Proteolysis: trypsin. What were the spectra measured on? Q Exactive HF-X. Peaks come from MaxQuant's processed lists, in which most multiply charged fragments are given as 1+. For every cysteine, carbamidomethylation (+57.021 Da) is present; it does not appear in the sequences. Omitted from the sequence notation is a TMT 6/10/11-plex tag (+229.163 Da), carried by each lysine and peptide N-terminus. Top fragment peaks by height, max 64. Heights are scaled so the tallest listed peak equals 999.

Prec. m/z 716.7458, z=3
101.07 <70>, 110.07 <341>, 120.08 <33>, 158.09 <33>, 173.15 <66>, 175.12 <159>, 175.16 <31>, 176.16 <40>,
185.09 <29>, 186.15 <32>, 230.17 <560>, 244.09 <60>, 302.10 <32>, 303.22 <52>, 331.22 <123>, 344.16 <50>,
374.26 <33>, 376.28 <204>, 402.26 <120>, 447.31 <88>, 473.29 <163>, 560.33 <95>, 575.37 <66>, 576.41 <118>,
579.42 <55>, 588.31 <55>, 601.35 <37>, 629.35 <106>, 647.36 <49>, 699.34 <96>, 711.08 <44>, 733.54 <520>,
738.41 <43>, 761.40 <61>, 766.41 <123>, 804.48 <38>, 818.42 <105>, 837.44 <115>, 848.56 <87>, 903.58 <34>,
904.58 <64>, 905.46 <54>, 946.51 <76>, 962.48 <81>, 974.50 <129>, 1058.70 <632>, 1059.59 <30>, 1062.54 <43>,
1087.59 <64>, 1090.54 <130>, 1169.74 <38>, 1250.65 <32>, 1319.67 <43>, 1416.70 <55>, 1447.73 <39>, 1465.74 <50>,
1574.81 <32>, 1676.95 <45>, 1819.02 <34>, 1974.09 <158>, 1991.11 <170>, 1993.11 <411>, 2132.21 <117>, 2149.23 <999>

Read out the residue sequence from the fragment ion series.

Precursor (3+) at m/z 716.7458: neutral mass 2147.216 Da.

y series | from C-terminus | start H2O + H+ (19.018):
y1 376.28: +357.26 = K(+229.16)
y2 733.54: +357.26 = K(+229.16)
y3 848.56: +115.02 = D
y5 1058.70: +210.14 = perhaps L/I + P (order unknown)
Step from the final y ion to the whole peptide (MH+): 1089.52 = residues not identified by this step

Start at 1.007 (a proton) and follow the b series from the N-terminus:
b1 331.22: +330.21 = T with the terminal +229.16
b2 402.26: +71.04 = A
b3 473.29: +71.03 = A
b4 560.33: +87.04 = S
b5 647.36: +87.03 = S
b6 761.40: +114.04 = N
b7 818.42: +57.02 = G
b8 905.46: +87.04 = S
b9 962.48: +57.02 = G
b10 1090.54: +128.06 = Q

Putting the steps together: TAASSNGSGQ(210.14 Da)DKK. This is not a full sequence.

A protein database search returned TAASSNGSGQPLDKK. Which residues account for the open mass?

Gap 210.14 -> PL (210.137)
Whole peptide: calculated 2147.215 Da, measured 2147.216.

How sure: 99%
Peak assignments: 101.07 (Q immonium), 230.17 (tag ion), 303.22 (a1), 331.22 (b1), 374.26 (a2), 376.28 (y1), 402.26 (b2), 473.29 (b3), 560.33 (b4), 629.35 (b5-H2O), 647.36 (b5), 711.08 (prec-NH3^3), 733.54 (y2), 761.40 (b6), 818.42 (b7), 848.56 (y3), 905.46 (b8), 962.48 (b9), 1058.70 (y5), 1062.54 (a10), 1090.54 (b10), 1169.74 (y6-NH3)